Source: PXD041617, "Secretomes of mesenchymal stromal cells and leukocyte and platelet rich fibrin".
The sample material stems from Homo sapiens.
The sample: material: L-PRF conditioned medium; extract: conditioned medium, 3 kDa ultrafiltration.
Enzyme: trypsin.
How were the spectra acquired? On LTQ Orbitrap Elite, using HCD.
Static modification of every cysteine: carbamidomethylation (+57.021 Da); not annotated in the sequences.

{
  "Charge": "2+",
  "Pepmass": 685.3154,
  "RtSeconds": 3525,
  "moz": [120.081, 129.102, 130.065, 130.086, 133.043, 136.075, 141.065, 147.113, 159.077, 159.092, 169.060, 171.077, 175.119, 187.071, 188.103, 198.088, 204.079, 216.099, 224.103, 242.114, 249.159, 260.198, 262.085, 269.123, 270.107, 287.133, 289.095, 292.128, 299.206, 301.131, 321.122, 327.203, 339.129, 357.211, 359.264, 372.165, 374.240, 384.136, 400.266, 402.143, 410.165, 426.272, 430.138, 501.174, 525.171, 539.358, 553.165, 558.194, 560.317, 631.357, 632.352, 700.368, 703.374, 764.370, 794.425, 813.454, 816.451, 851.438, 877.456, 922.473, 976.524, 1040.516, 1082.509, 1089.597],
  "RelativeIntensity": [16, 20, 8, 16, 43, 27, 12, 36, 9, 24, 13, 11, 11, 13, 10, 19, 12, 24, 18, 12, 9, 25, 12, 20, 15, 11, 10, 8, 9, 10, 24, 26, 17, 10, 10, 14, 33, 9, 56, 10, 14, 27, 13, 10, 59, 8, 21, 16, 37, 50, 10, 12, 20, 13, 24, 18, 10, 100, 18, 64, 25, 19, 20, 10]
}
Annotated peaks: 147.11 y_1+ +K, 260.20 y_2+ +I, 374.24 y_3+ +N, 560.32 y_4+ +W, 631.36 y_5+ +A, 794.43 y_6+ +Y, 851.44 y_7+ +G, 922.47 y_8+ +A, 1082.51 y_9+ +C, 187.07 b_2+ +EG, 129.10 y_1-H2O+, 130.09 y_1-NH3+, 357.21 y_3-NH3+, 169.06 b_2-H2O+, 270.11 b_3-H2O+, 430.14 b_4-H2O+, 501.17 b_5-H2O+, 558.19 b_6-H2O+, 159.08 a_2+, 262.09 int(TC), 289.10 int(CAG), 292.13 int(AGY), 301.13 int(WN), 372.17 int(AWN), 133.04 imm C(cam), 136.08 imm Y, 159.09 imm W
Top hit: EGTCAGYAWNIK
How sure: 0.99
Molecular formula: C60H88N16O19S
Share of listed intensity explained: 51%
Cleavages seen: 10 of 11
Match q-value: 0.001
Measured neutral mass: 1368.616 Da